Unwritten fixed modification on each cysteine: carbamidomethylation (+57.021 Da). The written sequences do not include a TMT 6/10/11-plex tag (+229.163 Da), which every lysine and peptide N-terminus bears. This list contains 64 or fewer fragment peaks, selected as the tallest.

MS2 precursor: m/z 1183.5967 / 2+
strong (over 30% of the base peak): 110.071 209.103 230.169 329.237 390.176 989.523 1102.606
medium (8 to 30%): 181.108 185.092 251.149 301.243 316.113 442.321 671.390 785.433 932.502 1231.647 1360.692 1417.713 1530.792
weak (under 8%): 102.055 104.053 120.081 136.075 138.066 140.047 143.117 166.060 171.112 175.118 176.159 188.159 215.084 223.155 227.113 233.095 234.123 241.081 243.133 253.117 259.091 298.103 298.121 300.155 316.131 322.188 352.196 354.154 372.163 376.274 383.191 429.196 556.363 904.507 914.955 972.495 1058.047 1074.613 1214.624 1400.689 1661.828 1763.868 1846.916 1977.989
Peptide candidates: {"VINDNFGLEEGLMTTIHAY": "confident"}
Formula: C103[13C]4H165N24[15N]O33S; Calculated mass: 2365.1827 Da; Precursor error: -1.6 ppm; Bond coverage: 15 of 18; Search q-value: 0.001; Protein: Glyceraldehyde-3-phosphate dehydrogenase (NEMVEDRAFT_v1g243086, A7S5Y2); Observed mass: 2365.179 Da; Termini: one end was not made by the enzyme; Stretches of unproven order: T14-I16, A18-Y19
Fragment matches: y2 at 253.12, y3 at 390.18, b1 at 329.24, b2 at 442.32, b3 at 556.36, b4 at 671.39, b5 at 785.43, b6 at 932.50, b7 at 989.52, b8 at 1102.61, b9 at 1231.65, b10 at 1360.69, b11 at 1417.71, b12 at 1530.79, b13 at 1661.83, y3-H2O at 372.16, b7-NH3 at 972.50, b9-NH3 at 1214.62, b11-NH3 at 1400.69, b15-NH3 at 1846.92, a1 at 301.24, a6 at 904.51, a8 at 1074.61, int(GL-CO) at 143.12, int(GL) at 171.11, int(HA-CO) at 181.11, int(HA) at 209.10, int(MT-H2O) at 215.08, int(IH-CO) at 223.16, int(MT) at 233.10, int(EE-H2O) at 241.08, int(LE) at 243.13, int(IH) at 251.15, int(EE) at 259.09, int(EEG-H2O) at 298.10, int(GLE) at 300.16, int(EEG) at 316.11, int(IHA) at 322.19, int(TIH) at 352.20, int(GLEE) at 429.20, imm E at 102.06, imm M at 104.05, imm H at 110.07, imm F at 120.08, imm Y at 136.08, tag ion at 230.17

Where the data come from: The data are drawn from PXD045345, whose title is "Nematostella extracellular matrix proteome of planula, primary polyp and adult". Source organism: Nematostella vectensis. Sample details: material: decellularized mesoglea (extracellular matrix). The protease used was trypsin. Recorded on Q Exactive.